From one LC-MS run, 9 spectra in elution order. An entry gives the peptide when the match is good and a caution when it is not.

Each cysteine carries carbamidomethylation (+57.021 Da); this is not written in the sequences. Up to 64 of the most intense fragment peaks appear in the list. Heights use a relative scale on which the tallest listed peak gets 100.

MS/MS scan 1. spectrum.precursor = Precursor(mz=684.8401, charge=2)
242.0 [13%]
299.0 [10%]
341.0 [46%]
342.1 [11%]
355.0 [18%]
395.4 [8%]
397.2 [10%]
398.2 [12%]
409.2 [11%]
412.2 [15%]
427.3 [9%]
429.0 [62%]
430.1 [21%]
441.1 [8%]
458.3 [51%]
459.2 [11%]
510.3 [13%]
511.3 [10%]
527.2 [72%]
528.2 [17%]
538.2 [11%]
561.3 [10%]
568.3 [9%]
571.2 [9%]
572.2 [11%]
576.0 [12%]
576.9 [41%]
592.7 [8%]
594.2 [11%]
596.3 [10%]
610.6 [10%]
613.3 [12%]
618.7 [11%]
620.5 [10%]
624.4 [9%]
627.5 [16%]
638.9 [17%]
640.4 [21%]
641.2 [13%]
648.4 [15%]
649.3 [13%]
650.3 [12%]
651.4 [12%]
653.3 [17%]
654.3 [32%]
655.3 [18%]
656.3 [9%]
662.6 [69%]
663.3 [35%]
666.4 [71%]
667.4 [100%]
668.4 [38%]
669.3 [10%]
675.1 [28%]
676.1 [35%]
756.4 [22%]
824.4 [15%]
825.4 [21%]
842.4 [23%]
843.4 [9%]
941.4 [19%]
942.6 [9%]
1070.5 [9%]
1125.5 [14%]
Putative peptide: ANLENATQPDAPK 99%
Explained peaks: 527.2 -> y5 | 655.3 -> y6 | 756.4 -> y7 | 941.4 -> y9 | 1070.5 -> y10 | 299.0 -> b3 | 613.3 -> b6 | 842.4 -> b8 | 1125.5 -> b11 | 824.4 -> b8-H2O | 825.4 -> b8-NH3 | 676.1 -> precursor-H2O(2+) | 528.2 -> y5+i | 656.3 -> y6+i | 843.4 -> b8+i | 942.6 -> y9+i

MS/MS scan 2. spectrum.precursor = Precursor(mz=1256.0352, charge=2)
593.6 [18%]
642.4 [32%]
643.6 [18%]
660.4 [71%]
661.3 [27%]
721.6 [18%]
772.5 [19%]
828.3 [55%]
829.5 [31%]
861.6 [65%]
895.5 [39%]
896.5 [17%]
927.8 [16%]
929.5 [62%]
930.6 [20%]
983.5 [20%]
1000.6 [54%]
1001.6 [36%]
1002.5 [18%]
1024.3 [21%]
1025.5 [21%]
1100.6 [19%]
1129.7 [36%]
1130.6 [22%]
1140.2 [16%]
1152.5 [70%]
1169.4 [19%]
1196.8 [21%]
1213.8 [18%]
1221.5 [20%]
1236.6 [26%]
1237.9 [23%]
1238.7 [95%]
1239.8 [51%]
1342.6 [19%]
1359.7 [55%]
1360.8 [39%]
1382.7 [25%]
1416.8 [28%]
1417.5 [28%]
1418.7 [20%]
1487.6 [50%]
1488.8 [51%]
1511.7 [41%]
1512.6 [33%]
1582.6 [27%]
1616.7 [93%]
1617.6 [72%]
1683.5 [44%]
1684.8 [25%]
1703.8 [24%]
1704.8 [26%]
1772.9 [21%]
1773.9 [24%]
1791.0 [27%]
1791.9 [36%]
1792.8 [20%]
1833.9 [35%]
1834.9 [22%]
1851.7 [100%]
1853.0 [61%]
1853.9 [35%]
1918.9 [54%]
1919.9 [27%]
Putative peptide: KAAEMEPATAEETGAESSGATESQE 99%
Explained peaks: 593.6 -> y5 | 721.6 -> y7 | 895.5 -> y9 | 1024.3 -> y10 | 1152.5 -> y12 | 1382.7 -> y14 | 1511.7 -> y15 | 1582.6 -> y16 | 1683.5 -> y17 | 1851.7 -> y19 | 660.4 -> b6 | 828.3 -> b8 | 929.5 -> b9 | 1000.6 -> b10 | 1129.7 -> b11 | 1359.7 -> b13 | 1416.8 -> b14 | 1487.6 -> b15 | 1616.7 -> b16 | 1703.8 -> b17 | 1791.0 -> b18 | 1918.9 -> b20 | 1236.6 -> y13-NH3 | 642.4 -> b6-H2O | 983.5 -> b10-NH3 | 1342.6 -> b13-NH3 | 1772.9 -> b18-H2O | 661.3 -> b6+i | 829.5 -> b8+i | 896.5 -> y9+i | 930.6 -> b9+i | 1001.6 -> b10+i | 1130.6 -> b11+i | 1360.8 -> b13+i | 1488.8 -> b15+i | 1512.6 -> y15+i | 1617.6 -> b16+i | 1704.8 -> b17+i | 1791.9 -> b18+i | 1919.9 -> b20+i

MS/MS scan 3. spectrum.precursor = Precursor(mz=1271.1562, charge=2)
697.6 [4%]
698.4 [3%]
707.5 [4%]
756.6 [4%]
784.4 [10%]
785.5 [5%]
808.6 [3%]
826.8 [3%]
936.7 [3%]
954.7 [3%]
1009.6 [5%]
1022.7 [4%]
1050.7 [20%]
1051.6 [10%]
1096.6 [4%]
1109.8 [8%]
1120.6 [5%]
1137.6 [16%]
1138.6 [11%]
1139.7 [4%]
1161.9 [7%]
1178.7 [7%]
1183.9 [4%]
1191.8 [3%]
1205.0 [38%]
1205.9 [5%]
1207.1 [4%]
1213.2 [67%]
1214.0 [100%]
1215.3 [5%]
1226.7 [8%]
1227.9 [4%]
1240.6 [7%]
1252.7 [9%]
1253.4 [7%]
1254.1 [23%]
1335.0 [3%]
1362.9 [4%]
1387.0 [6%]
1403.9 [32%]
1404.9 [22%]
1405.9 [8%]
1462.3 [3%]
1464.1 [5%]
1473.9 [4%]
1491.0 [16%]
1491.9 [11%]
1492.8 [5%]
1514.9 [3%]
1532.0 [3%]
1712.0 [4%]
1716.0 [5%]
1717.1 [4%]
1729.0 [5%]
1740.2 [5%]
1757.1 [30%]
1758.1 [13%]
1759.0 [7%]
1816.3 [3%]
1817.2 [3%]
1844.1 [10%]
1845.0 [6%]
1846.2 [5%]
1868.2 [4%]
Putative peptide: DRPEASQPQQPQQPQQPQVVVR at M+1 90%
Explained peaks: 697.6 -> y6 | 1050.7 -> y9 | 1178.7 -> y10 | 1403.9 -> y12 | 1532.0 -> y13 | 1757.1 -> y15 | 1213.2 -> y21(2+) | 784.4 -> b7 | 1009.6 -> b9 | 1137.6 -> b10 | 1362.9 -> b12 | 1491.0 -> b13 | 1716.0 -> b15 | 1844.1 -> b16 | 808.6 -> y7-NH3 | 936.7 -> y8-NH3 | 1387.0 -> y12-NH3 | 1514.9 -> y13-NH3 | 1868.2 -> y16-NH3 | 1120.6 -> b10-NH3 | 1473.9 -> b13-NH3 | 756.6 -> a7 | 1109.8 -> a10 | 785.5 -> b7+i | 1051.6 -> y9+i | 1138.6 -> b10+i | 1404.9 -> y12+i | 1491.9 -> b13+i | 1717.1 -> b15+i | 1758.1 -> y15+i | 1845.0 -> b16+i

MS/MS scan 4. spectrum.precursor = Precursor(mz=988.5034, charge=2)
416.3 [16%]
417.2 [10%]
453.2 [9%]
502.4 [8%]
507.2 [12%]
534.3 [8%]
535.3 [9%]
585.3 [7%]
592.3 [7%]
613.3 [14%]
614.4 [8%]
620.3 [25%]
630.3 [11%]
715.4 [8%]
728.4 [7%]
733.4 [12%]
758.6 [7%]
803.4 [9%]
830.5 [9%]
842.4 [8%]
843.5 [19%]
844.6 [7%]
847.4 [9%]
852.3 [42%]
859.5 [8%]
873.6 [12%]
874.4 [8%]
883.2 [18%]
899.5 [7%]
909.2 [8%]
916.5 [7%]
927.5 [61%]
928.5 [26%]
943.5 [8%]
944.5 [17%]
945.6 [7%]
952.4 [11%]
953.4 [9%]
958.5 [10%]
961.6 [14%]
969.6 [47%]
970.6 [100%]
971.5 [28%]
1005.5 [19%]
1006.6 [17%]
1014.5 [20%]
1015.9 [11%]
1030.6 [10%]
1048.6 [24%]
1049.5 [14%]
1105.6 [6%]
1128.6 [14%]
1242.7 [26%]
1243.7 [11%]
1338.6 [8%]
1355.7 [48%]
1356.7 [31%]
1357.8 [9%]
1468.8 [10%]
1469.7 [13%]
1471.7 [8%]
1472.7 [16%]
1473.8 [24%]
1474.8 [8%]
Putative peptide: ASNPHILNNSPPLNMEAR at M+1 99%
Explained peaks: 927.5 -> y8 | 1014.5 -> y9 | 1128.6 -> y10 | 1355.7 -> y12 | 1468.8 -> y13 | 803.4 -> y14(2+) | 852.3 -> y15(2+) | 909.2 -> y16(2+) | 952.4 -> y17(2+) | 507.2 -> b5 | 847.4 -> b8 | 961.6 -> b9 | 1048.6 -> b10 | 1469.7 -> b14 | 943.5 -> b9-H2O | 944.5 -> b9-NH3 | 1030.6 -> b10-H2O | 592.3 -> a6 | 620.3 -> y5 or b6 | 715.4 -> y6-H2O or b7-H2O | 733.4 -> y6 or b7 | 830.5 -> y7 or b8-NH3 | 1242.7 -> y11 or b12 | 928.5 -> y8+i | 945.6 -> b9-NH3+i | 1049.5 -> b10+i | 1356.7 -> y12+i

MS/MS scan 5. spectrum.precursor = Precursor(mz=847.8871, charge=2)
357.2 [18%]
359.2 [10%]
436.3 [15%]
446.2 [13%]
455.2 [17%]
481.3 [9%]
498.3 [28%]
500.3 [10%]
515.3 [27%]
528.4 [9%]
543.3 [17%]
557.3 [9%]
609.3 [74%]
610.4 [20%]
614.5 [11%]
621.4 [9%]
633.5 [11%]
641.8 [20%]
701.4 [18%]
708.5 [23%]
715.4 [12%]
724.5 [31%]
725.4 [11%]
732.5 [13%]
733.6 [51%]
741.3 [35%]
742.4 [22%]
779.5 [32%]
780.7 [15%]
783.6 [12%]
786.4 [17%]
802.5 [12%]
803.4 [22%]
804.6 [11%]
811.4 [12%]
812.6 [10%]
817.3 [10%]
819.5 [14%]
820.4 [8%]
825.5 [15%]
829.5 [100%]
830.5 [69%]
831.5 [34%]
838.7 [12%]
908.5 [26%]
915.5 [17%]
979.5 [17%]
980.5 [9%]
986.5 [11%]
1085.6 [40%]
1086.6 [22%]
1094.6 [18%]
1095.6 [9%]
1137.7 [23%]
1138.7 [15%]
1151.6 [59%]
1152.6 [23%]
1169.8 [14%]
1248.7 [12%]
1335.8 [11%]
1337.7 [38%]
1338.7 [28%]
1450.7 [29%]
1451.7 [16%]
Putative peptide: VEQWGDAEAVYSDPK at M+1 99%
Explained peaks: 359.2 -> y3 | 446.2 -> y4 | 609.3 -> y5 | 708.5 -> y6 | 779.5 -> y7 | 908.5 -> y8 | 979.5 -> y9 | 1094.6 -> y10 | 1151.6 -> y11 | 1337.7 -> y12 | 733.6 -> y13(2+) | 357.2 -> b3 | 543.3 -> b4 | 715.4 -> b6 | 786.4 -> b7 | 915.5 -> b8 | 986.5 -> b9 | 1085.6 -> b10 | 1248.7 -> b11 | 1335.8 -> b12 | 1450.7 -> b13 | 724.5 -> y13-H2O(2+) | 515.3 -> a4 | 838.7 -> precursor-H2O(2+) | 610.4 -> y5+i | 980.5 -> y9+i | 1086.6 -> b10+i | 1095.6 -> y10+i | 1152.6 -> y11+i | 1338.7 -> y12+i | 1451.7 -> b13+i

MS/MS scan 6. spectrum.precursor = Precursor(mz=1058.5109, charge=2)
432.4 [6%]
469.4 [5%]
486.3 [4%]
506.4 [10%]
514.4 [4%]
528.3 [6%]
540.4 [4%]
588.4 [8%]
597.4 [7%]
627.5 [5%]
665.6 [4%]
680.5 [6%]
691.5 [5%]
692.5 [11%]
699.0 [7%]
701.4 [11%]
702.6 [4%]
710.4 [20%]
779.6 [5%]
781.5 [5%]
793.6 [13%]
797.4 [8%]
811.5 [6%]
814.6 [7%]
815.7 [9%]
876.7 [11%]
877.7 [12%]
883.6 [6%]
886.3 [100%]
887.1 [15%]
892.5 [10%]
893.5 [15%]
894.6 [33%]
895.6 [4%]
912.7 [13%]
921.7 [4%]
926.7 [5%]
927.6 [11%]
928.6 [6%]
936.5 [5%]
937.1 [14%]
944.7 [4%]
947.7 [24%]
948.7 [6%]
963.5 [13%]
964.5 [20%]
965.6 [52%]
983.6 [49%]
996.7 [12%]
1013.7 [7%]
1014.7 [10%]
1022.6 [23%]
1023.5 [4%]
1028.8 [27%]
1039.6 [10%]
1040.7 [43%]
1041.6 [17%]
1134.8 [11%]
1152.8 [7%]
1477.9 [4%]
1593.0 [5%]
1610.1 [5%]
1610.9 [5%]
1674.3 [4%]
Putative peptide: GWTPPNTEVAVASN[+0.9840]GQPDFK 35%; GWTPPNTEVAVASNGQPDFK at M+1 10%
Explained peaks under the best match: 506.4 -> y4 | 691.5 -> y6 | 893.5 -> y8 | 886.3 -> y17(2+) | 937.1 -> y18(2+) | 883.6 -> b8 | 1152.8 -> b11 | 877.7 -> y17-H2O(2+) | 965.6 -> b9-NH3 | 1593.0 -> b16-H2O | 964.5 -> y9 or b9-H2O | 1134.8 -> y11 or b11-H2O

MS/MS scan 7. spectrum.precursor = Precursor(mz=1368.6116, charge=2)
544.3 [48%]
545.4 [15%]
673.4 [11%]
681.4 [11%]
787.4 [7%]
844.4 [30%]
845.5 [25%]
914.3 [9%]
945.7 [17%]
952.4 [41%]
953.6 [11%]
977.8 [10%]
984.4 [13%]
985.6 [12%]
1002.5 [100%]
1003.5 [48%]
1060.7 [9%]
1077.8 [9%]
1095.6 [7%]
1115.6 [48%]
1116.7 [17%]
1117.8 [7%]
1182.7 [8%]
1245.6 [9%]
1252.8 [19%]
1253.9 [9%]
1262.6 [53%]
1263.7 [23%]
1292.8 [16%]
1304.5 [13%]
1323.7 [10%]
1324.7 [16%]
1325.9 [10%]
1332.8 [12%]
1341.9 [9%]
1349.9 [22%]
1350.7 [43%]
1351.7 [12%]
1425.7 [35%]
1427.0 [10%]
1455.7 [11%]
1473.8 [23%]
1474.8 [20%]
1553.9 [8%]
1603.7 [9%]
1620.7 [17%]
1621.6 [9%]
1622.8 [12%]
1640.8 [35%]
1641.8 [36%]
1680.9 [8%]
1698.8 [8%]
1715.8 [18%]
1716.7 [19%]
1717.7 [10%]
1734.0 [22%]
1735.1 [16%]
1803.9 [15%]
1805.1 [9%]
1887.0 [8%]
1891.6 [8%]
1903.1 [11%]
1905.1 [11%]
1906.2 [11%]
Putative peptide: DQSNGTIDTYSQYFLGTGNEPGTNR at M+1 99%
Explained peaks: 544.3 -> y5 | 673.4 -> y6 | 787.4 -> y7 | 844.4 -> y8 | 945.7 -> y9 | 1002.5 -> y10 | 1115.6 -> y11 | 1262.6 -> y12 | 1425.7 -> y13 | 1553.9 -> y14 | 1640.8 -> y15 | 1803.9 -> y16 | 1905.1 -> y17 | 1095.6 -> b10 | 1182.7 -> b11 | 1473.8 -> b13 | 1620.7 -> b14 | 1734.0 -> b15 | 1245.6 -> y12-NH3 | 1622.8 -> y15-H2O | 1887.0 -> y17-H2O | 914.3 -> b9-H2O | 1455.7 -> b13-H2O | 1603.7 -> b14-NH3 | 1715.8 -> b15-H2O | 545.4 -> y5+i | 1003.5 -> y10+i | 1116.7 -> y11+i | 1263.7 -> y12+i | 1474.8 -> b13+i | 1621.6 -> b14+i | 1641.8 -> y15+i | 1716.7 -> b15-H2O+i | 1735.1 -> b15+i | 1906.2 -> y17+i

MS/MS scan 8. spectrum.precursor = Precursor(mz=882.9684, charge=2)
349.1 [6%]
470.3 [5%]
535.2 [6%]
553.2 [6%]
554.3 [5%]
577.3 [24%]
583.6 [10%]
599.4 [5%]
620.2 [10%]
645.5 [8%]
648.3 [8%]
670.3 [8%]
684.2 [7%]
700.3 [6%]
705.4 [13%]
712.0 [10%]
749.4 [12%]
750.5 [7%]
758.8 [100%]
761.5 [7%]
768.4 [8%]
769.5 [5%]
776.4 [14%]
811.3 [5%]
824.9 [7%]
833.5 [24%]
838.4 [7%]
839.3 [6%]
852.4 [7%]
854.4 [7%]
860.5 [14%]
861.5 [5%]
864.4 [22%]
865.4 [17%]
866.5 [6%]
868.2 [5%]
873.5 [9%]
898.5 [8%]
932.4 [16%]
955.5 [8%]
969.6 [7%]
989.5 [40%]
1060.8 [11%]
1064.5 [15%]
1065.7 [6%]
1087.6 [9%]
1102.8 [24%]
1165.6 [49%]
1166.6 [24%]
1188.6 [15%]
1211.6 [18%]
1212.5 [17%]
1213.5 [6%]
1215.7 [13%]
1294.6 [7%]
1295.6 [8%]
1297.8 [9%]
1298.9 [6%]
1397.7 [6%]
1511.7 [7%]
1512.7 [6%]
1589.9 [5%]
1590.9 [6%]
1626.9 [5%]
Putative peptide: FTPGFIIGVQQPASFR 50%; FTPGFILGVQQPASFR 50%
Explained peaks under the best match: 577.3 -> y5 | 705.4 -> y6 | 989.5 -> y9 | 1102.8 -> y10 | 1215.7 -> y11 | 758.8 -> y14(2+) | 776.4 -> b7 | 1188.6 -> b11 | 1590.9 -> b15 | 599.4 -> y11-H2O(2+) | 645.5 -> b6-H2O | 833.5 -> y7 or b8 | 932.4 -> y8 or b9

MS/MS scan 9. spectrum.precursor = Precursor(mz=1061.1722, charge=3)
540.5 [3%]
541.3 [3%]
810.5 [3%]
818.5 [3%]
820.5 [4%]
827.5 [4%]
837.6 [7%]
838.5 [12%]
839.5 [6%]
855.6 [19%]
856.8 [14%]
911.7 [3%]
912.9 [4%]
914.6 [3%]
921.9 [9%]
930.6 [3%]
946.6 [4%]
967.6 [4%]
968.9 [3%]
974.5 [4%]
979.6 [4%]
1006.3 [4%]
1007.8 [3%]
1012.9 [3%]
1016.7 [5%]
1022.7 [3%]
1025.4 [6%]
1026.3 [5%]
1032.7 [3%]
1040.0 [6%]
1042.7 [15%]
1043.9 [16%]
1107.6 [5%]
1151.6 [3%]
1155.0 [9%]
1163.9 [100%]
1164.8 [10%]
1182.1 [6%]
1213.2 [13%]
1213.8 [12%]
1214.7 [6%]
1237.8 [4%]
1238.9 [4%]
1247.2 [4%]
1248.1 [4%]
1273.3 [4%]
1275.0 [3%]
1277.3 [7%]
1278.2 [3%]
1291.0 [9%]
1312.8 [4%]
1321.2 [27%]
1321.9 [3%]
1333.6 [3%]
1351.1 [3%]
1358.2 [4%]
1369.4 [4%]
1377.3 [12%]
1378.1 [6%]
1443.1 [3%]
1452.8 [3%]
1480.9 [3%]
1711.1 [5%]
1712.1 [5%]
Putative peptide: ANELLSQVPNSWMPQQFENEAN[+0.9840]IEVHR 25%; ANELLSQVPNSWMPQ[+0.9840]QFENEANIEVHR 20%; ANELLSQVPNSWMPQQ[+0.9840]FENEANIEVHR 20%; ANELLSQVPNSWMPQQFEN[+0.9840]EANIEVHR 15%
Explained peaks under the best match: 540.5 -> y4 | 921.9 -> y15(2+) | 1163.9 -> y19(2+) | 1213.8 -> y20(2+) | 1321.2 -> y22(2+) | 541.3 -> b5 | 855.6 -> b8 | 837.6 -> b8-H2O | 838.5 -> b8-NH3 | 1452.8 -> b13-H2O | 1377.3 -> b24-H2O(2+)

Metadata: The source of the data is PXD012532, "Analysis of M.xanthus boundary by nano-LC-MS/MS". Sampled organism(s): Myxococcus xanthus DK 1622. Proteomics of Myxococcus xanthus colony boundaries formed between wild-type DK1622 and the incompatible immunity mutant ΔMXAN_0049 on agar plates. Cells from the boundary zone are compared with cells from non-boundary interaction zones (DK1622 against DK1622 and ΔMXAN_0049 against ΔMXAN_0049), with three biological replicates each. Experimental condition: strain: DK1622; material: colony cells from interaction zone; medium: CTT agar (1.5%); pairing: wild type with wild type (non-boundary); genotype: wild type. Proteins were cut into peptides with trypsin. Fragment spectra were generated by CID and measured on LTQ Orbitrap Velos. Fragment tolerance: 0.5 m/z.